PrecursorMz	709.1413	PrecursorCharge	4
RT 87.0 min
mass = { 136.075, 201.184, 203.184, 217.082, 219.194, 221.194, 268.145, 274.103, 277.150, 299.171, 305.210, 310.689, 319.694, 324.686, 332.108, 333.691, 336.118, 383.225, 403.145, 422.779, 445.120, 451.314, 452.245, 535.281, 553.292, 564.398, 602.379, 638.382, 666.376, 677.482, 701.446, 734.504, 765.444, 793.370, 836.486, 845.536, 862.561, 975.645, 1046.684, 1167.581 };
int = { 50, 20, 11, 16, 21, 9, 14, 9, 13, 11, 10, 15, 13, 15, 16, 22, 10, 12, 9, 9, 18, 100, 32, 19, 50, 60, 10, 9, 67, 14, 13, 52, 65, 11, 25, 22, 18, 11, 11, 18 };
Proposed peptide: [+304.2054]-M[+15.9949]TLVASEDYGDTLAAIQGLLK[+304.2054] [0.99]
Modified residues: an iTRAQ 8-plex tag on the N-terminus, oxidation on M1 and an iTRAQ 8-plex tag on K21
Calculated monoisotopic mass: 2832.5404 Da
Share of listed intensity explained: 78%
Measured neutral mass: 2832.536 Da
Order not fixed by the main ion series: S6-D8, Y9-A14
Assigned peaks: immonium Y = 136.075, internal SE = 217.082, internal GDT = 274.103, internal IQG = 299.171, intact tag = 305.210, internal SED = 332.108, internal DYG = 336.118, internal ASED = 403.145, y1 = 451.314, b1 = 452.245, b2-H2O = 535.281, b2 = 553.292, y2 = 564.398, b3-CH4SO = 602.379, a3 = 638.382, b3 = 666.376, y3 = 677.482, b4-CH4SO = 701.446, y4 = 734.504, b4 = 765.444, b5 = 836.486, y5-NH3 = 845.536, y5 = 862.561, y6 = 975.645, y7 = 1046.684, b8 = 1167.581

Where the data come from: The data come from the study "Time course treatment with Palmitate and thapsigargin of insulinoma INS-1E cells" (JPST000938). The sample was obtained from Rattus rattus. Digestion of the proteins employed trypsin. How were the spectra acquired? On LTQ Orbitrap Velos, using HCD.